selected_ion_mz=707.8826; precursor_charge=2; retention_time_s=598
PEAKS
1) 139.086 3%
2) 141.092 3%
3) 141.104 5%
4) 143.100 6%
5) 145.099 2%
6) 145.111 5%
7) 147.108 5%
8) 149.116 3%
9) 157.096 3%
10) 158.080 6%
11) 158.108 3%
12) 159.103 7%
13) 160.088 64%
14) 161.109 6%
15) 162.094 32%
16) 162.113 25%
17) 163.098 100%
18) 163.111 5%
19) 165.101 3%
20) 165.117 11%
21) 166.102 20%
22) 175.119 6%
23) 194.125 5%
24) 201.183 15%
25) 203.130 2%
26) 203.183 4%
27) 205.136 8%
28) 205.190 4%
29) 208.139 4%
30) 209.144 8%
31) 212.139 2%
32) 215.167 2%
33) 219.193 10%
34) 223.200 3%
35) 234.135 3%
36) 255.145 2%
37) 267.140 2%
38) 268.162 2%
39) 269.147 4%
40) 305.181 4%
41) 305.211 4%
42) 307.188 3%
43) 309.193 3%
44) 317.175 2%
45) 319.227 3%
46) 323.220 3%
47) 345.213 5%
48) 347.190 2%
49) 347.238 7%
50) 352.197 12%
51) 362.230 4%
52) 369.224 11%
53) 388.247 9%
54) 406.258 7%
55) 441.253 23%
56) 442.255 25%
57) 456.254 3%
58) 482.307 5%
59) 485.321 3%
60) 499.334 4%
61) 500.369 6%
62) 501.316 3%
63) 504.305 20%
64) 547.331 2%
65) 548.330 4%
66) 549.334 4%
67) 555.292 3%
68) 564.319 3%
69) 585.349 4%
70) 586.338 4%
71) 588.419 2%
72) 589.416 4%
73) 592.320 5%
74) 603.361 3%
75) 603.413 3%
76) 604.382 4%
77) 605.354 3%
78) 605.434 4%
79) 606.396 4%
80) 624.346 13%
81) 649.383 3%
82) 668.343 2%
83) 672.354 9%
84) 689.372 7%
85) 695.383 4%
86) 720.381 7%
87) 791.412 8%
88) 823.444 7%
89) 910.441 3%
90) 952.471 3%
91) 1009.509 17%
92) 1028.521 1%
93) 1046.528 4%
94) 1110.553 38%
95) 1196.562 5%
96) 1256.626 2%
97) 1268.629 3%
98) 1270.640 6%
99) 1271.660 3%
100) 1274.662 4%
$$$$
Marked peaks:
175.119,y1 +R
369.224,y3 +PP
456.254,y4 +S
624.346,y6 +PA
695.383,y7 +A
823.444,y8 +Q
952.471,y9 +E
1009.509,y10 +G
406.258,b1 +(itraq8)-T
592.320,b3 +GE
720.381,b4 +Q
791.412,b5 +A
1046.528,b8 +PAS
255.145,y2-NH3
352.197,y3-NH3
1028.521,b8-H2O
564.319,a3
305.211,intact tag
Putative IDs:
* (itraq8)-TGEQAPASPPR	probable, 90%
Theoretical neutral mass: 1413.7519 Da; Error: -0.9 ppm; Matched intensity: 15%; Cleavages seen: 8 of 10; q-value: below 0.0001; Residues the ladder does not order: P6-A7

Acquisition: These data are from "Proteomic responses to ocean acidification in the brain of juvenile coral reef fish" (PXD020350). The sample was taken from Acanthochromis polyacanthus. Protease: trypsin. Acquired on Q Exactive HF.